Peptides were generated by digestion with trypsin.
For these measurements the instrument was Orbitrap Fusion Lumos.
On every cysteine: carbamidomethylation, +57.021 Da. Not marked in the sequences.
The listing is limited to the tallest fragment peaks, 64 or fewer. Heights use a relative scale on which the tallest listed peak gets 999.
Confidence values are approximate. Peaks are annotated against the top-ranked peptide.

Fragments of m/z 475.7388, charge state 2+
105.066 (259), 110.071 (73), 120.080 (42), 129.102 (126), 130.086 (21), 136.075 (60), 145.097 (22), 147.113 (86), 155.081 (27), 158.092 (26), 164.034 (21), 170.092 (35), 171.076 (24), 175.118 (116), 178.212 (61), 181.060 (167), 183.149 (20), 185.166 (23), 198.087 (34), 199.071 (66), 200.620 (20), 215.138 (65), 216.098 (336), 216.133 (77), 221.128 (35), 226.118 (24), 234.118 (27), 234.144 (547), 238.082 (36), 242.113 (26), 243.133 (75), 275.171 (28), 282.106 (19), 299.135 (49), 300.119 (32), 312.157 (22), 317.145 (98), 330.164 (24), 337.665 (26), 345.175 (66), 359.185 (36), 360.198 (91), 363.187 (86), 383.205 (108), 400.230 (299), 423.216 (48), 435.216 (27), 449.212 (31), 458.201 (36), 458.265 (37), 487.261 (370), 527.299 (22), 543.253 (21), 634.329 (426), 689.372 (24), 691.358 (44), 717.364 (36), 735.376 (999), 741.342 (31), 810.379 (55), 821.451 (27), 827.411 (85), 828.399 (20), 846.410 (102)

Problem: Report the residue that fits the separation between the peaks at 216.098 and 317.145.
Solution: The step is 101.047; threonine (T) has residue mass 101.048 and matches it.

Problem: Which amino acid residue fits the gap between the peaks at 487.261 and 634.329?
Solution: The gap comes to 147.068. The residue that fits is phenylalanine (F), residue mass 147.068.

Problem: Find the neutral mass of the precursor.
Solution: 949.463 Da, obtained as 2 × (m/z − 1.00728).

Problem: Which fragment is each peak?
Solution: 175.118 y1 +R; 400.230 y4 +PGA; 200.620 y4++; 487.261 y5 +S; 634.329 y6 +F; 735.376 y7 +T; 216.098 b2 +SQ; 317.145 b3 +T; 158.092 y1-NH3; 383.205 y4-NH3; 717.364 y7-H2O; 359.185 y7-H2O++; 846.410 y8-NH3; 423.216 y8-H2O++; 198.087 b2-H2O; 199.071 b2-NH3; 299.135 b3-H2O; 300.119 b3-NH3; 155.081 int PG; 226.118 int PGA; 242.113 int SPG; 120.080 immonium F

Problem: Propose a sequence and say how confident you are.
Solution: SQTFSPGAR [99%]

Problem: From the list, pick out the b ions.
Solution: b2 and b3.

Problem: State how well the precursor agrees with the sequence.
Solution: Error +1.4 ppm vs. calculated m/z 475.7381.